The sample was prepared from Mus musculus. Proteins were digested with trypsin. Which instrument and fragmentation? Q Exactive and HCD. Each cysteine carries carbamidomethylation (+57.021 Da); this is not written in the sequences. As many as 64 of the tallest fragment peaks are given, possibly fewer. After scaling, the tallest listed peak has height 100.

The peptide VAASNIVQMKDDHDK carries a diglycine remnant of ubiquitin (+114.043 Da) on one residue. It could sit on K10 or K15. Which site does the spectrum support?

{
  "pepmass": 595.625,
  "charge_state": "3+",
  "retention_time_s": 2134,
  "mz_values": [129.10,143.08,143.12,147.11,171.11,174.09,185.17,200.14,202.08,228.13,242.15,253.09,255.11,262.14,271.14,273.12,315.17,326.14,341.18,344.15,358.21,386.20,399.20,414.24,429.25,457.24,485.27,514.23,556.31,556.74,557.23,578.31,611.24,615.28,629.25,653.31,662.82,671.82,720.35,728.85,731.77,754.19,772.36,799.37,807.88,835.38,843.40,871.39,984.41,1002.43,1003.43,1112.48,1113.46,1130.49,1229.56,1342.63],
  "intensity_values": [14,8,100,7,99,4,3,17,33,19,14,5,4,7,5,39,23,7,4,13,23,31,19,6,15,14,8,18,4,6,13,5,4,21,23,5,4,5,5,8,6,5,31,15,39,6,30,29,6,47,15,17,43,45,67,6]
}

A modification at K10 accounts for y3 at 399.20, y4 at 514.23 and y5 at 629.25, whereas one at K15 does not. The modified residue is K10: VAASNIVQMK[GG]DDHDK.

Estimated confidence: 99%
Fragment assignments: 129.10 = y1-H2O; 143.08 = int AA; 143.12 = a2; 147.11 = y1; 171.11 = b2; 174.09 = int SN-CO; 200.14 = int NI-CO; 202.08 = int SN; 228.13 = int NI; 242.15 = b3; 253.09 = int DH; 255.11 = int ASN-H2O; 262.14 = y2; 273.12 = int ASN; 315.17 = int SNI; 344.15 = int AASN; 386.20 = int ASNI; 399.20 = y3; 414.24 = int SNIV; 514.23 = y4; 556.31 = b6; 556.74 = y8-H2O++; 557.23 = y8-NH3++; 611.24 = y5-H2O; 615.28 = y9++; 629.25 = y5; 662.82 = y10-H2O++; 671.82 = y10++; 728.85 = y11++; 772.36 = y12++; 799.37 = y13-NH3++; 807.88 = y13++; 843.40 = y14++; 871.39 = y6; 984.41 = y7-H2O; 1002.43 = y7; 1112.48 = y8-H2O; 1113.46 = y8-NH3; 1130.49 = y8; 1229.56 = y9; 1342.63 = y10